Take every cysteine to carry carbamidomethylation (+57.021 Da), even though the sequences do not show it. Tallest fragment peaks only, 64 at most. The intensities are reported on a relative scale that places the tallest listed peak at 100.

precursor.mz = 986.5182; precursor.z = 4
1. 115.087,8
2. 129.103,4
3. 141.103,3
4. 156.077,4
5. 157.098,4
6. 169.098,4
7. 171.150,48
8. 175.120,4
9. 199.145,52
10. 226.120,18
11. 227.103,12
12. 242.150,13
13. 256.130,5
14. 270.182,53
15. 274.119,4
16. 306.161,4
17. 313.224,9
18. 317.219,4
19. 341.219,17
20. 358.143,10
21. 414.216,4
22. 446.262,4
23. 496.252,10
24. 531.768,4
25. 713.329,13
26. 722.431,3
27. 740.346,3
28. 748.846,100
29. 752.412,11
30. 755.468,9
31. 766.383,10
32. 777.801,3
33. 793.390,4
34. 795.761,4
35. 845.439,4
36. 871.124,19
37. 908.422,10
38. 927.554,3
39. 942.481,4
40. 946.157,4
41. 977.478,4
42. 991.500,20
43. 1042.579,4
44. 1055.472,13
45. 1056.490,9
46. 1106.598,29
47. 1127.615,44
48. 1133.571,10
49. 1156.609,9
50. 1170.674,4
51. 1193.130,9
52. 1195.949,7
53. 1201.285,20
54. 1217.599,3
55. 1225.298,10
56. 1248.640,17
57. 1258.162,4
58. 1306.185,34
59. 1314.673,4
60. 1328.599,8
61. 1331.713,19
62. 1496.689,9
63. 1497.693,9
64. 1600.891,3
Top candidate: VVAAPQRPGTEPQPEMPDTVLQSETLKDTAPVLEGLK at M+1 (confidence 90%)
Molecular formula: C172H285N45O58S | Explained intensity: 60% | Bonds covered: 15 of 36 | Residues whose order the peaks leave open: P5-R7, P8-E11, P12-Q13, P14-E15, P17-Q22, S23-L26, T29-A30, P31-L33, G35-K37
Annotation: 270.182 is b3, 199.145 is b2, 171.150 is a2, 1127.615 is y21²⁺, 1306.185 is y24²⁺, 1106.598 is b11, 1201.285 is y33³⁺, 1331.713 is b13, 871.124 is y24³⁺, 226.120 is int(PQ), 341.219 is b4, 1248.640 is y35³⁺, 242.150 is int(LQ), 227.103 is int(EP), 358.143 is int(PEM), 755.468 is y7, 1193.130 is y22²⁺, 313.224 is a4, 256.130 is int(PGT), 317.219 is y3, 946.157 is y26³⁺, 129.103 is y1-H2O, 1170.674 is y11, 795.761 is y22³⁺, 446.262 is y4, 1314.673 is b13-NH3, 169.098 is int(AP), 1042.579 is y10, 141.103 is int(AP-CO), 1600.891 is y15, 722.431 is b7, 927.554 is y9

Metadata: The sample material stems from Homo sapiens. Sample details: material: kidney tissue; method: LC-MS/MS, Q Exactive HF. For digestion, trypsin was used. The method of fragmentation was HCD.